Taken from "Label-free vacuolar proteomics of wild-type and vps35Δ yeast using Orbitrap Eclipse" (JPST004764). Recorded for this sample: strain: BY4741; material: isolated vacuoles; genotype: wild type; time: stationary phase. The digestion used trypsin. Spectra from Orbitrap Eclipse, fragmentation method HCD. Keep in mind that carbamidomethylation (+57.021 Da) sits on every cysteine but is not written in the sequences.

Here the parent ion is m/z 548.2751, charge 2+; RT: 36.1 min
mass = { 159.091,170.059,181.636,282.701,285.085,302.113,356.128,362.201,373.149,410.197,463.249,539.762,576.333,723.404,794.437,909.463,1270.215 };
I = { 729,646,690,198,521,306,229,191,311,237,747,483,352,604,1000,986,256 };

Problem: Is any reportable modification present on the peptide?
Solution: No modifications to list.

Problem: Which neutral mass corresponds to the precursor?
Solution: 1094.536 Da, from (m/z − 1.00728) × 2.

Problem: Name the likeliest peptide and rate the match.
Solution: WDAFITNTK
Chance of being right: 0.99
Competing matches: -

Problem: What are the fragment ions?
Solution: 794.44 -> y7, 909.46 -> y8, 463.25 -> y4, 159.09 -> W immonium, 723.40 -> y6, 539.76 -> prec-NH3++, 576.33 -> y5, 373.15 -> b3, 302.11 -> b2, 362.20 -> y3

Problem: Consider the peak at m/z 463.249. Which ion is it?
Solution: m/z: 463.249 | Ion: y4 | Description: the last 4 residues (TNTK), charge 1+